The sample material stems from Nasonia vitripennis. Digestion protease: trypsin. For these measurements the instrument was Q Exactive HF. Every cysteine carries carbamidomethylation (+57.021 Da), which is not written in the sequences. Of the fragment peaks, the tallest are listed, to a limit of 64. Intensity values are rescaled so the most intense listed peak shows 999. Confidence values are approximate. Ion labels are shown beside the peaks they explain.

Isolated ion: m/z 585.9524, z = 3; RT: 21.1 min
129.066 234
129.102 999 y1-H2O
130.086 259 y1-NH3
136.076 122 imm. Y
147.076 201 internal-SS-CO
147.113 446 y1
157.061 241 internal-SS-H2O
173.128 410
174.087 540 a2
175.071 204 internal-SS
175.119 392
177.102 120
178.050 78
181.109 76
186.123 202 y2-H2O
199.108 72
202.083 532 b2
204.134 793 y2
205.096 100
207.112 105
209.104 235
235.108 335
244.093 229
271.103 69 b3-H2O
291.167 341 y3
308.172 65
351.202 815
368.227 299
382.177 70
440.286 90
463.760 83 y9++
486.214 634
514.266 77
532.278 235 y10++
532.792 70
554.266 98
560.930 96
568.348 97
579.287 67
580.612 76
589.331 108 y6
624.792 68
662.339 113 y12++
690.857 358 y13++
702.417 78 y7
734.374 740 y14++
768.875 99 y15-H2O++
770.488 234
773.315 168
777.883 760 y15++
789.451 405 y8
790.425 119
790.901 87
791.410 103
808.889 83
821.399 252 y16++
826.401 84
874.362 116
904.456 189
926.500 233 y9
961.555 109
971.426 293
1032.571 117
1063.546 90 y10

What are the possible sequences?
NSSSGPYHHSLANISGK [secure]

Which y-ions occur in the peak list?
y1, y2, y3, y6, y7, y8, y9, y10, y12, y13, y14, y15 and y16.

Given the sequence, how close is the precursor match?
The error is +1.0 ppm, given a calculated m/z of 585.9518.

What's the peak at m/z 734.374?
m/z: 734.374 | Ion: y14++ | Description: the last 14 residues (SGPYHHSLANISGK), charge 2+